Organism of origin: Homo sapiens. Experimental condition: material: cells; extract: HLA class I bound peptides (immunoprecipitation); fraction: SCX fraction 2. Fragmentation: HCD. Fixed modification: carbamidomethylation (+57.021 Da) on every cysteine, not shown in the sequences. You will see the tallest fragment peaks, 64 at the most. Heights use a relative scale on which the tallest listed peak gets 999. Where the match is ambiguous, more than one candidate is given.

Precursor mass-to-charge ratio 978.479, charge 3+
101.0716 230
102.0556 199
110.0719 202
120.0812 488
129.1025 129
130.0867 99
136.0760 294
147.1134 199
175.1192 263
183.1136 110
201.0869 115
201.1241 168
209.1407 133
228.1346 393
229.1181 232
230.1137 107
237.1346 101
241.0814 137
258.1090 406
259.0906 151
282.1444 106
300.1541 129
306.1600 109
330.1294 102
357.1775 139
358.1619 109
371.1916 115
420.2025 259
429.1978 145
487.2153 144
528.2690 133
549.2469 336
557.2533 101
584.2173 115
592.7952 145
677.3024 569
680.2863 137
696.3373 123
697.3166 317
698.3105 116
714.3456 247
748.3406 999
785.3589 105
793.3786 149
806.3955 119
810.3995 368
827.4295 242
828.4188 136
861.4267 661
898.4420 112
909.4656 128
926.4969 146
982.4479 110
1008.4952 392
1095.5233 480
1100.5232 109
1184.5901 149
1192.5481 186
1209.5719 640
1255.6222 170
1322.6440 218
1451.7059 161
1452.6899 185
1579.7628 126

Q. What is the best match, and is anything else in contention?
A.
* LNSGDNLIVEEAVQELNSFLAQENMR (near certain, 99%)

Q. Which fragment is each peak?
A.
mz,ion
748.3406,y6
861.4267,y7
1209.5719,y10
677.3024,y5
120.0812,imm F
1095.5233,y9
258.1090,int QE
228.1346,b2
1008.4952,y8
810.3995,b8-NH3
549.2469,y4
697.3166,b7-NH3
175.1192,y1
420.2025,y3
714.3456,b7
827.4295,b8
229.1181,int VE
101.0716,imm Q
1322.6440,y11
102.0556,imm E
1192.5481,y10-NH3
1255.6222,b12
201.1241,int VE-CO
1451.7059,y12
259.0906,int EE
1184.5901,b11
926.4969,b9
429.1978,int VEEA
487.2153,b5
357.1775,int VQE
241.0814,int EE-H2O
300.1541,int EAV
909.4656,b9-NH3
1579.7628,y13
696.3373,b7-H2O
371.1916,int QEL
201.0869,int EA
306.1600,y2
358.1619,int VEE
230.1137,int QE-CO
282.1444,int EAV-H2O
330.1294,int EEA

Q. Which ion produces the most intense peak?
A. m/z 748.3406 represents y6, namely the last 6 residues (AQENMR), charge 1+.

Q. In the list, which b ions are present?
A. b2, b5, b7, b8, b9, b11 and b12.

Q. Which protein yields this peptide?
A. E3 ubiquitin-protein ligase BRE1A (RNF20, Q5VTR2), residues 206 to 231.

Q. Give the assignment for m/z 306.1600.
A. The signal at m/z 306.1600 is annotated y2: the last 2 residues (MR), charge 1+.